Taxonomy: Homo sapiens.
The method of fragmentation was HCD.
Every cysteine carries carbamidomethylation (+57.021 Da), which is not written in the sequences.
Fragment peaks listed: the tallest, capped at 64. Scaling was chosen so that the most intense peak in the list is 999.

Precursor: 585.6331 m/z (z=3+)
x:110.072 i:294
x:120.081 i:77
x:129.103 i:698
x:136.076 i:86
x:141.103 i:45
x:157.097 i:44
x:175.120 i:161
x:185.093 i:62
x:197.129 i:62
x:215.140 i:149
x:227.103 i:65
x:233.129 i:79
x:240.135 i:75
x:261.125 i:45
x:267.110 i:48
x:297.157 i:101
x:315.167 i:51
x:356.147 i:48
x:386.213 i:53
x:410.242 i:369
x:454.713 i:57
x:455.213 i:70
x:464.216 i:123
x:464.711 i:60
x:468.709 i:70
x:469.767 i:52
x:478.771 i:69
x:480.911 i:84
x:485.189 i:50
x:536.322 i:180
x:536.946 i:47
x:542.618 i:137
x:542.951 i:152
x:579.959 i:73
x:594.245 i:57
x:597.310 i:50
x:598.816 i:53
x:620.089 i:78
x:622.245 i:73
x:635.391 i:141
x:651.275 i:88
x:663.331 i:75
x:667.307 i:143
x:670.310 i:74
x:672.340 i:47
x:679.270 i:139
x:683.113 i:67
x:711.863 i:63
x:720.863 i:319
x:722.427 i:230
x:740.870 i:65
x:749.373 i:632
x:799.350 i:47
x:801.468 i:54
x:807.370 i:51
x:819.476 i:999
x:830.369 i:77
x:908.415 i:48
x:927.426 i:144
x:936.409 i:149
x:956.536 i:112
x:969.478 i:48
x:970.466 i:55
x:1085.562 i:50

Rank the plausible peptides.
(+42.01)-SKGPEEEHPSVTLFR (near certain)

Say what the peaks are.
175.120 y1, 536.322 y4, 635.391 y5, 722.427 y6, 819.476 y7, 410.242 y7^2, 956.536 y8, 478.771 y8^2, 672.340 y11^2, 720.863 y12^2, 480.911 y12^3, 749.373 y13^2, 542.618 y14^3, 315.167 b3, 670.310 b6, 799.350 b7, 936.409 b8, 468.709 b8^2, 801.468 y7-H2O, 469.767 y8-H2O^2, 663.331 y11-H2O^2, 711.863 y12-H2O^2, 240.135 b2-H2O, 297.157 b3-H2O, 908.415 a8, 579.959 parent-NH3^3, 157.097 int(PS-CO), 185.093 int(PS), 197.129 int(TL-H2O), 215.140 int(TL), 227.103 int(PE), 267.110 int(EH), 356.147 int(PEE), 485.189 int(PEEE), 622.245 int(PEEEH), 110.072 imm. H, 120.081 imm. F, 542.951 y14^3 isotope